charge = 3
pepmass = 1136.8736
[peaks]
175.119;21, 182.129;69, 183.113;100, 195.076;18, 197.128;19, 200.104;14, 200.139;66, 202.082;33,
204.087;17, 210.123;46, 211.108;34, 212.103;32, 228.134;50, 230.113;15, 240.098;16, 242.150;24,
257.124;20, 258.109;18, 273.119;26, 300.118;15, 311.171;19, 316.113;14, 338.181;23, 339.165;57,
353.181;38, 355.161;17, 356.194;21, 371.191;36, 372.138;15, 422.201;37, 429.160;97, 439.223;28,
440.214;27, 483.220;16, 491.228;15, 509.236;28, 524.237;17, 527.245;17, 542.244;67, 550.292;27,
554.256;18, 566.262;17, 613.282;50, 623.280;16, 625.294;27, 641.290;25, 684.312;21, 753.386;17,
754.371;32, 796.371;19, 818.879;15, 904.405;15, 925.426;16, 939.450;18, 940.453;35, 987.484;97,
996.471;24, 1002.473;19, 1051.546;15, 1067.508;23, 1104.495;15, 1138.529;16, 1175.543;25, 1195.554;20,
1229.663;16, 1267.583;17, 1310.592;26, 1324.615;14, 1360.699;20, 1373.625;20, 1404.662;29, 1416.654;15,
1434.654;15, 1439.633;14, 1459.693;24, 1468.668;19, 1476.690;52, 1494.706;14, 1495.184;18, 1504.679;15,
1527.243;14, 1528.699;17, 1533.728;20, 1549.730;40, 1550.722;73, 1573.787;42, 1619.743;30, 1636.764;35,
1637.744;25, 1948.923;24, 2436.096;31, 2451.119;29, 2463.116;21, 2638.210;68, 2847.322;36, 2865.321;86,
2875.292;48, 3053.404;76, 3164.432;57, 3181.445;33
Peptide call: QVQTSGGLWTEC(+57.02)IAQLSPEQQAAIQELLNSA with a calcium ion in place of two protons (+37.947 Da) (unlocalised)
Assignment confidence: tentative
Observed mass: 3407.599 Da
Peaks accounted for: y8 925.426 | y9 996.471 | y10 1067.508 | y11 1195.554 | y14 1549.730 | y15 1636.764 | y18 1948.923 | y23 2638.210 | y26 2865.321 | y28 3053.404 | y29 3181.445 | b2 228.134 | b3 356.194 | y3-H2O 273.119 | y13-H2O 1434.654 | y15-NH3 1619.743 | y26-H2O 2847.322 | y29-NH3 3164.432 | b2-H2O 210.123 | b2-NH3 211.108 | b3-H2O 338.181 | b3-NH3 339.165 | b4-H2O 439.223 | b4-NH3 440.214 | b5-NH3 527.245 | b7-NH3 641.290 | b8-H2O 753.386 | b8-NH3 754.371 | b9-H2O 939.450 | b9-NH3 940.453 | b26-NH3 2875.292 | a2 200.139 | int. SGG 202.082 | int. PEQ 355.161 | int. PEQQ 483.220 | int. PEQQA 554.256 | int. PEQQAA 625.294 | y14 13C 1550.722

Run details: The sample was taken from Cricetulus griseus. Digestion was done with trypsin. The mass spectrometer used for acquisition was Q Exactive HF. Note that fragments of known charge are reported as if singly charged.